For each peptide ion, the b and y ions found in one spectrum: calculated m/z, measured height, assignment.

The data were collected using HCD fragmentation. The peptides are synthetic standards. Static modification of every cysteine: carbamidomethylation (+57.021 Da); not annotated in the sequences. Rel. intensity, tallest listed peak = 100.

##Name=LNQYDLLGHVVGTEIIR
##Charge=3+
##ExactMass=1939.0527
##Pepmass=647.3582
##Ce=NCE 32
  ProductMz rel. int. %         Ion
    175.119          17          y1
    228.134          52          b2
    288.203           5          y2
    356.193          20          b3
    401.287          12          y3
    512.301          29        y9^2
    519.256           6          b4
    527.769           3        b9^2
    530.330           7          y4
    540.812          35       y10^2
    597.354          28       y11^2
    631.377           9          y5
    634.283           3          b5
    653.896          29       y12^2
    688.399          80          y6
    711.409          49       y13^2
    747.367           2          b6
    787.467         100          y7
    792.941          55       y14^2
    856.970          21       y15^2
    886.536          52          y8
    913.992          19       y16^2
   1023.595          16          y9
   1080.616          44         y10
   1193.700          12         y11
   1306.784           2         y12
   1421.811           3         y13

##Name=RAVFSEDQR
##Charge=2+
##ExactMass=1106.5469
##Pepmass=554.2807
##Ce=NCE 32
  ProductMz rel. int. %         Ion
    175.119           6          y1
    303.178         100          y2
    327.214           2          b3
    418.204           2          y3
    474.282           2          b4
    561.314           2          b5
    634.279           1          y5
    690.357           6          b6
    781.348           2          y6
    805.384          70          b7
    880.416           2          y7
    933.442           3          b8
    951.453           5          y8

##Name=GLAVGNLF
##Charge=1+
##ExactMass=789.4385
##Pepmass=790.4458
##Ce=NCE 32
  ProductMz rel. int. %         Ion
    166.086           7          y1
    171.113          36          b2
    242.150         100          b3
    279.170          18          y2
    341.218          14          b4
    393.213           6          y3
    398.240           7          b5
    450.235          10          y4
    512.283           7          b6
    549.303           4          y5
    620.340           3          y6
    625.367          20          b7